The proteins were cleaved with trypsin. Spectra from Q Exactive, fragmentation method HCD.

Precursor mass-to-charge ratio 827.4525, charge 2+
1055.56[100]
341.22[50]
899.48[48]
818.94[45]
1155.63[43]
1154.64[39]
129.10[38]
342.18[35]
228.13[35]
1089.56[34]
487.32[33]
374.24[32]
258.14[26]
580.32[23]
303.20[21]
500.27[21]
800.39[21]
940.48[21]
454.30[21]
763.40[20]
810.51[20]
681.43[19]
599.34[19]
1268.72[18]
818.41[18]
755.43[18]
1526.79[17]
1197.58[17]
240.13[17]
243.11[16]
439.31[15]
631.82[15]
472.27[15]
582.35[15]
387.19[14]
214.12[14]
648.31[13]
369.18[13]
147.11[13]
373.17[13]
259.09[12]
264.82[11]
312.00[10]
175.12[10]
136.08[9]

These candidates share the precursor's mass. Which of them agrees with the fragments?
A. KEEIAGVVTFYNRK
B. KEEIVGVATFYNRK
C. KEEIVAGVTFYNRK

Candidate B, KEEIVGVATFYNRK.

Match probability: 0.99
Matched peaks: 147.11 is y1 +K, 580.32 is y4 +YNR, 899.48 is y7 +ATF, 1055.56 is y9 +GV, 1154.64 is y10 +V, 763.40 is y13^2+ +EEI, 258.14 is b2 +KE, 387.19 is b3 +E, 500.27 is b4 +I, 599.34 is b5 +V, 755.43 is b7 +GV, 129.10 is y1-H2O, 240.13 is b2-H2O, 369.18 is b3-H2O, 472.27 is a4, 818.94 is precursor-NH3^2+, 228.13 is int. GVA, 136.08 is immonium Y, 1155.63 is y10 13C